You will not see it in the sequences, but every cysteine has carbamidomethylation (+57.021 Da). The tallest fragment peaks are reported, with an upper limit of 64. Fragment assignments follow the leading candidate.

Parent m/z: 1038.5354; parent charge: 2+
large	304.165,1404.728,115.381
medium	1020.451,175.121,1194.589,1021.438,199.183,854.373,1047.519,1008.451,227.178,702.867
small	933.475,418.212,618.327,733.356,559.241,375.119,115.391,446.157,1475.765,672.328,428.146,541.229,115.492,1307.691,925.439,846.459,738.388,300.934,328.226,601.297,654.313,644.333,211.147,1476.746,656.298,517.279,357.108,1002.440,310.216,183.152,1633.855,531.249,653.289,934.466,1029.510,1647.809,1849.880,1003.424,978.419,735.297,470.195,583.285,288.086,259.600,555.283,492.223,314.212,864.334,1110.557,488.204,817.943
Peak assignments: 175.121 (y1); 183.152 (internal PI-CO); 199.183 (a2); 211.147 (internal PI); 227.178 (b2); 288.086 (internal N[+0.9840]GD); 304.165 (y2); 314.212 (b3); 375.119 (internal SN[+0.9840]GD); 418.212 (y3); 517.279 (y4); 601.297 (y5-NH3); 618.327 (y5); 644.333 (a7); 654.313 (b7-H2O); 672.328 (b7); 702.867 (y12(2+)); 733.356 (y6); 738.388 (y13(2+)); 925.439 (y17(2+)); 933.475 (y8); 1047.519 (y9); 1194.589 (y10); 1404.728 (y12); 1475.765 (y13); 1647.809 (y15); 1849.880 (y17)
Suggested sequence: IISN[+0.9840]GDAPIFNSLDTVNER
Reliability: very strong, 99%
PTMs: deamidation on N4 | Elemental formula: C89H142N24O33 | Matched intensity: 57% | Source protein: Lipid II isoglutaminyl synthase (glutamine-hydrolyzing) subunit MurT (murT, A0AAW9K1L7) | Protein positions: 166-184 | Protein's organism: Carnobacterium maltaromaticum | Neutral mass: 2075.056 Da | Stretches of unproven order: G5-D6, P8-I9, S12-L13

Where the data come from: Conditions of this sample: material: bacterial cells; medium: meat simulation medium; time: exponential growth phase. The protein sample was treated with trypsin for digestion. Fragmentation was carried out by HCD, with Q Exactive HF-X as the instrument.